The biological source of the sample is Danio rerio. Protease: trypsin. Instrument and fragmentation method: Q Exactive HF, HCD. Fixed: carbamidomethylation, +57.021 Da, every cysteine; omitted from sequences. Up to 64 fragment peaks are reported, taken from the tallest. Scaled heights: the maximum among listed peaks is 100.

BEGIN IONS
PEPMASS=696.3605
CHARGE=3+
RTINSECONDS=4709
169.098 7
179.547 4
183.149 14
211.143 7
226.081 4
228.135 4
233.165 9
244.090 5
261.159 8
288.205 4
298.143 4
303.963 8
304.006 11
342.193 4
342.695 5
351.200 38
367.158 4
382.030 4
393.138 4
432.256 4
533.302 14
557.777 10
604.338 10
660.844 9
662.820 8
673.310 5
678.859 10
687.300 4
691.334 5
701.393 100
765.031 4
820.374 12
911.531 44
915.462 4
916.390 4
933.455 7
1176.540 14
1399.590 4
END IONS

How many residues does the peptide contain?
19 amino acid residues.

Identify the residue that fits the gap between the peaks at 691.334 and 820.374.
The gap is 129.040, which matches glutamate (E), residue mass 129.043.

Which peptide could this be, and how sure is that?
* IFETAEELNEPLPATVTGR, confident

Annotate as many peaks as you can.
  169.098 int PA
  183.149 int PL-CO
  211.143 int PL
  226.081 int NE-H2O
  228.135 int LN
  233.165 a2
  244.090 int NE
  261.159 b2
  342.193 y7-H2O 2+
  351.200 y7 2+
  432.256 y4
  533.302 y5
  604.338 y6
  673.310 b6-H2O
  691.334 b6
  701.393 y7
  820.374 b7
  911.531 y9
  933.455 b8
  1176.540 b10

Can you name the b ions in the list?
b2, b6, b7, b8 and b10.